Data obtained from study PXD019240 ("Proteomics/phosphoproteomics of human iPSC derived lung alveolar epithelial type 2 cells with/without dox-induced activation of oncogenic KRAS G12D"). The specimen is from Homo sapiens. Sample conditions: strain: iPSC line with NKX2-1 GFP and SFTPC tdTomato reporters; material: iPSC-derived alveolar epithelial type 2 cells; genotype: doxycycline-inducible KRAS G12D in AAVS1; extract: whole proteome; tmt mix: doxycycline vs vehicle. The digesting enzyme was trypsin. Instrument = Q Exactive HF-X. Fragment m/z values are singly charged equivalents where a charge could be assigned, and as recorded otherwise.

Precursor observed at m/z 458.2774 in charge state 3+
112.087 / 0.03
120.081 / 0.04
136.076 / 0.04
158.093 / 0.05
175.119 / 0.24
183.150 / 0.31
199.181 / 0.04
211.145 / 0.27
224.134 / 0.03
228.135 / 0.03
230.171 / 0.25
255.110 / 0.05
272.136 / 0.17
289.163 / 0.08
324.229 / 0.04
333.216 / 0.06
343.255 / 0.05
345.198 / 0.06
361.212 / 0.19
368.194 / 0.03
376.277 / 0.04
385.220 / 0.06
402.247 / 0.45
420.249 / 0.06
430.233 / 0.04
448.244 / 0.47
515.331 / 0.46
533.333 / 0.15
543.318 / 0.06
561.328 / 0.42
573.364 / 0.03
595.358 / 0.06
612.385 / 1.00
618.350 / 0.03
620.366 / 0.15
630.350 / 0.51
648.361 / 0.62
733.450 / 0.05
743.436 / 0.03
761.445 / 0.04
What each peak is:
mz,ion
175.119,y1+
289.163,y2+
402.247,y3+
515.331,y4+
612.385,y5+
361.212,b1+
448.244,b2+
561.328,b3+
648.361,b4+
761.445,b5+
158.093,y1-NH3+
272.136,y2-NH3+
385.220,y3-NH3+
595.358,y5-NH3+
430.233,b2-H2O+
543.318,b3-H2O+
630.350,b4-H2O+
743.436,b5-H2O+
333.216,a1+
420.249,a2+
533.333,a3+
620.366,a4+
733.450,a5+
183.150,int(LP-CO)
211.145,int(LP)
228.135,int(IN)
324.229,int(LPL)
112.087,R-NH3 immonium
230.171,intact tag
Top hit: [TMT6plex]-MSLSLPLINR
Confidence in the match: almost certain
Not ruled out: nothing close
Elemental formula: C58[13C]4H110N15[15N]O16S; Theoretical neutral mass: 1371.8111 Da; Error: -0.5 ppm; Explained intensity: 93%; Cleavages seen: 9 of 9; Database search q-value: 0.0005; Protein match: GDH/6PGL endoplasmic bifunctional protein (H6PD, O95479); Protein positions: 729-738; Species: Homo sapiens; Neutral mass: 1371.810 Da; Order not fixed by the main ion series: none